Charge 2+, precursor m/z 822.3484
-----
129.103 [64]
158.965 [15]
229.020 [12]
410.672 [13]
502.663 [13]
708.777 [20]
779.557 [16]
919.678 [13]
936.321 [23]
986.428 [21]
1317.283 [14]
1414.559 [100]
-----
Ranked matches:
#1 TKPENHC(cam)EPC(cam)SER (60%)
Observed mass: 1642.682 Da
Peak annotations: y11 at 1414.559

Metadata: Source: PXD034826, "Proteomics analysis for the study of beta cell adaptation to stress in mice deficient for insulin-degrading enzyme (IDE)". The sample was taken from Mus musculus. Conditions of this sample: strain: NOD; material: pancreatic islets. Proteolysis: trypsin. Measured on timsTOF. Processing: isotope clusters collapsed and converted to charge 1; other peaks left as measured.